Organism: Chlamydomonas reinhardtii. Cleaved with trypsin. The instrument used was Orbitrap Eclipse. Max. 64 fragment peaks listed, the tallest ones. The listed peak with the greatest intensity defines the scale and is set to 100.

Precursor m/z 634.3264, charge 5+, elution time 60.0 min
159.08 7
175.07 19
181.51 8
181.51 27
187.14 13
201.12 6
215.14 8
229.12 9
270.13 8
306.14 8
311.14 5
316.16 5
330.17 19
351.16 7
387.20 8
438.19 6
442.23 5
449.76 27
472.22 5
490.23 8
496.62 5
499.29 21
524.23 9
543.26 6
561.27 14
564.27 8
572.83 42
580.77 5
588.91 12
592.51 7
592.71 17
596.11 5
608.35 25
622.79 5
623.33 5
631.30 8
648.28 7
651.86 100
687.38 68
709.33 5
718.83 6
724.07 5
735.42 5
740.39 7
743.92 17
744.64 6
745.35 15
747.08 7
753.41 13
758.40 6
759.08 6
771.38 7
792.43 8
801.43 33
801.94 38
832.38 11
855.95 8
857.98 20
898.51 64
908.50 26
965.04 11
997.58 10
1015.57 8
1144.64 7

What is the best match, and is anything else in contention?
SSPFAAC[Carbamidomethyl]TASGTTLTLDLASAFVPGDRLNVK, firm, 99%

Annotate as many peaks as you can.
y12++ at 651.86 | y13++ at 687.38 | y8 at 898.51 | y10++ at 572.83 | y15++ M+1 at 801.94 | y15++ at 801.43 | y8++ at 449.76 | y17++ at 908.50 | y11++ at 608.35 | y9++ at 499.29 | y16++ at 857.98 | b2 at 175.07 | int. TLD at 330.17 | y14++ at 743.92 | b6 at 561.27 | int. TL-CO at 187.14 | y18++ at 965.04 | y9 at 997.58 | int. LD at 229.12 | b5 at 490.23 | y15-H2O++ at 792.43 | y19++ at 1015.57 | int. PFAA at 387.20 | int. SAF at 306.14 | int. TL at 215.14 | y10 at 1144.64 | int. AS at 159.08 | int. PFAAC[Carbamidomethyl]T at 648.28 | y22+++ at 759.08 | int. LD-CO at 201.12 | b6-H2O at 543.26 | int. PFA at 316.16 | b5-H2O at 472.22

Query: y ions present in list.
y8, y9, y10, y11, y12, y13, y14, y15, y16, y17, y18, y19 and y22.

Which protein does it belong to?
Uncharacterized protein (CHLRE_09g392867v5, A0A2K3DCH9), residues 970 to 1000 (other genes whose proteins hold it: 1).

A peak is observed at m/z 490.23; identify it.
Identity of m/z 490.23: b5 - the first 5 residues (SSPFA), charge 1+.

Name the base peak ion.
The signal at m/z 651.86 is annotated y12++: the last 12 residues (SAFVPGDRLNVK), charge 2+.